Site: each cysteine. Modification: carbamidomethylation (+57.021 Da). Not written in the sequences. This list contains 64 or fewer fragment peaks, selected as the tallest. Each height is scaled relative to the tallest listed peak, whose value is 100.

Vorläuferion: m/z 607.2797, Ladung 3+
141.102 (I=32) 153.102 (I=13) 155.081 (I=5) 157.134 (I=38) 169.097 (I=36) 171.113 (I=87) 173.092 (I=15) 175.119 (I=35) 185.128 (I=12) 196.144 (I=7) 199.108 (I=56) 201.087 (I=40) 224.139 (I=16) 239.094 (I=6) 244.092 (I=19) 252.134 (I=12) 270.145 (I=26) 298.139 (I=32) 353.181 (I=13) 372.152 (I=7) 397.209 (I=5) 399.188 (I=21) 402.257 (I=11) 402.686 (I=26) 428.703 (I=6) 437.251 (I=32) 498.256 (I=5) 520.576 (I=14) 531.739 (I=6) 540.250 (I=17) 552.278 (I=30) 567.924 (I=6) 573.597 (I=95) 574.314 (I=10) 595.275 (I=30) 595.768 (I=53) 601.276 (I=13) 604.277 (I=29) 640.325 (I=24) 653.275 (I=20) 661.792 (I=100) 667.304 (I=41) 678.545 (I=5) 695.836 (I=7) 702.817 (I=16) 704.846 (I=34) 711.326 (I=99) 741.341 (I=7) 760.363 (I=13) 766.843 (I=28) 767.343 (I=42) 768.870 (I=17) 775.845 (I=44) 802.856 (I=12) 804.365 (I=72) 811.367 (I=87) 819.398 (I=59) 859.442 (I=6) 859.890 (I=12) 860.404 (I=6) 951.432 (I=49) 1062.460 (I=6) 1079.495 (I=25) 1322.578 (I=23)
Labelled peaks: 175.119 = y1+ +R | 437.251 = y3+ +YV | 552.278 = y4+ +D | 667.304 = y5+ +D | 804.365 = y6+ +H | 402.686 = y6++ | 951.432 = y7+ +F | 1079.495 = y8+ +Q | 540.250 = y8++ | 604.277 = y9++ +Q | 1322.578 = y10+ +N(deam) | 661.792 = y10++ | 711.326 = y11++ +V | 775.845 = y12++ +E | 811.367 = y13++ +A | 859.890 = y14++ +P | 573.597 = y14+++ | 199.108 = b2+ +TP | 270.145 = b3+ +A | 399.188 = b4+ +E | 498.256 = b5+ +V | 741.341 = b7+ +N(deam)Q | 1062.460 = y8-NH3+ | 531.739 = y8-NH3++ | 595.768 = y9-NH3++ | 653.275 = y10-NH3++ | 702.817 = y11-NH3++ | 766.843 = y12-H2O++ | 802.856 = y13-NH3++ | 252.134 = b3-H2O+ | 595.275 = b6-H2O+ | 171.113 = a2+ | 601.276 = precursor-H2O+++ | 141.102 = int PA-CO | 169.097 = int PA | 173.092 = int AE-CO | 201.087 = int AE | 244.092 = int N(deam)Q | 298.139 = int PAE | 372.152 = int N(deam)QQ | 397.209 = int PAEV | 767.343 = y12-H2O++ iso1
Putative peptide: TPAEVN(deam)QQFHDDYVR (high, 95%)
Modifications: deamidation on N6; Formula: C79H114N22O28; Explained intensity: 82%; Protein: phosphoglycerate mutase (2,3-diphosphoglycerate-dependent) (sll0395, Q55734); Protein positions: 93-107; Taxon: Synechocystis sp.

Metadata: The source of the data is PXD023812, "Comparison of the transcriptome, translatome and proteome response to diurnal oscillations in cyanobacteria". Sampled organism(s): Synechocystis sp. PCC 6803 substr. GT-I. Sample details: strain: PCC 6803 substrain GT-I; material: cells; medium: BG-11; setting: turbidostat photobioreactor, artificial day-night light regime, 7% CO2. The peptides come from proteins digested with trypsin. These are HCD spectra acquired on Q Exactive HF.